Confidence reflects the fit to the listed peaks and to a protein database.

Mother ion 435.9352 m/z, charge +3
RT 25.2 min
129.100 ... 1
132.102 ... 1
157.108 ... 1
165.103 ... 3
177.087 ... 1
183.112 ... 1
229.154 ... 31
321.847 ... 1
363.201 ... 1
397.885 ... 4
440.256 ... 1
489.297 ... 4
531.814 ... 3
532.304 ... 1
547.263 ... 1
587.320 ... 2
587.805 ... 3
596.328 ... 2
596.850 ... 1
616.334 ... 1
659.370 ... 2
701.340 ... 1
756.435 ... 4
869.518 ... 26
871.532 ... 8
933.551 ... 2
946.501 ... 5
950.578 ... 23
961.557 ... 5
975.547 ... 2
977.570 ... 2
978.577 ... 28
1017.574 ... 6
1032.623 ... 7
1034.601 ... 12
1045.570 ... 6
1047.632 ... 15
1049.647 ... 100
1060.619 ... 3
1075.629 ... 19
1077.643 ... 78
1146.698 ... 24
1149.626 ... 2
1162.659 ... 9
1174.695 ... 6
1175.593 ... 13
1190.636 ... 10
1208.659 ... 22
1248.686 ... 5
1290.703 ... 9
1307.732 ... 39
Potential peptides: {"RPFRKHGVVPL": "fairly high, 90%"}
Modified residues: none | Elemental formula: C61H100N20O12 | Organism: Homo sapiens | Precursor neutral mass: 1304.784 Da
Annotated peaks: [(132.10, "y1"), (229.15, "y2"), (440.26, "b7(2+)"), (950.58, "a8"), (978.58, "b8"), (1049.65, "a9"), (1060.62, "b9-NH3"), (1077.64, "b9"), (1146.70, "a10"), (1174.70, "b10")]

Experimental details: The sample derives from Homo sapiens. Proteolytic digestion was not part of the sample preparation. For these measurements the instrument was Q Exactive.